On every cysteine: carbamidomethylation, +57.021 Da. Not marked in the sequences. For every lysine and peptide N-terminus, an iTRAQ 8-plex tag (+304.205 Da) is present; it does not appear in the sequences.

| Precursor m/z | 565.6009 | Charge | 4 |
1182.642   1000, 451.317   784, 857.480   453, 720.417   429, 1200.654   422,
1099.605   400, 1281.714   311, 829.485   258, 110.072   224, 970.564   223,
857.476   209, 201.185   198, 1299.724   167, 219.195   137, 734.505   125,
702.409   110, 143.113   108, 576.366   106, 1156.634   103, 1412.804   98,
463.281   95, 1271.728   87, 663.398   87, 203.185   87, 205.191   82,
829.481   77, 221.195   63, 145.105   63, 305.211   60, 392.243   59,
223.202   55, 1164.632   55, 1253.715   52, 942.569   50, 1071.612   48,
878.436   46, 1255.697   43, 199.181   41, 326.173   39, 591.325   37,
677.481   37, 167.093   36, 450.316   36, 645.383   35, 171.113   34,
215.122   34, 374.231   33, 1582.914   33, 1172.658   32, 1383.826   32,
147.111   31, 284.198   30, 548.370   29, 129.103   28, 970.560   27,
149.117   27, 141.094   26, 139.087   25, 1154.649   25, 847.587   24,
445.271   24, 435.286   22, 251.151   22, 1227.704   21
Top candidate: SALSGHLETVILGLLK [99%]
Modified residues: only the fixed ones | Monoisotopic mass: 2258.3823 Da | Precursor error: -3.5 ppm | Explained intensity: 71% | Cleavages seen: 14 of 15 | Protein: Annexin (ANXA2, A0ABI8A2I2) | Observed mass: 2258.374 Da | Residues whose order the peaks leave open: none
Peak annotations:
1182.642   1000 b_9-H2O, 451.317   784 y_1, 857.480   453 b_6, 720.417   429 b_5, 1200.654   422 b_9,
1099.605   400 b_8, 1281.714   311 b_10-H2O, 829.485   258 unassigned, 110.072   224 immonium H, 970.564   223 unassigned,
857.476   209 unassigned, 201.185   198 unassigned, 1299.724   167 b_10, 219.195   137 unassigned, 734.505   125 y_4,
702.409   110 b_5-H2O, 143.113   108 unassigned, 576.366   106 b_3, 1156.634   103 unassigned, 1412.804   98 b_11,
463.281   95 b_2, 1271.728   87 a_10, 663.398   87 b_4, 203.185   87 unassigned, 205.191   82 unassigned,
829.481   77 a_6, 221.195   63 unassigned, 145.105   63 unassigned, 305.211   60 tag ion, 392.243   59 b_1,
223.202   55 unassigned, 1164.632   55 unassigned, 1253.715   52 unassigned, 942.569   50 a_7, 1071.612   48 a_8,
878.436   46 unassigned, 1255.697   43 unassigned, 199.181   41 unassigned, 326.173   39 unassigned, 591.325   37 unassigned,
677.481   37 y_3, 167.093   36 unassigned, 450.316   36 unassigned, 645.383   35 b_4-H2O, 171.113   34 LG internal,
215.122   34 unassigned, 374.231   33 unassigned, 1582.914   33 b_13, 1172.658   32 a_9, 1383.826   32 unassigned,
147.111   31 unassigned, 284.198   30 ILG internal, 548.370   29 a_3, 129.103   28 unassigned, 970.560   27 b_7,
149.117   27 unassigned, 141.094   26 unassigned, 139.087   25 unassigned, 1154.649   25 unassigned, 847.587   24 y_5,
445.271   24 b_2-H2O, 435.286   22 a_2, 251.151   22 HL internal, 1227.704   21 unassigned

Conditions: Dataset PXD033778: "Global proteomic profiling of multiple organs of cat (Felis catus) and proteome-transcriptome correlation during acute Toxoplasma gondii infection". Taxonomy: Felis catus. Sample details: time: 7 days post-infection. The protease here was trypsin. The mass spectrometer was TripleTOF 5600.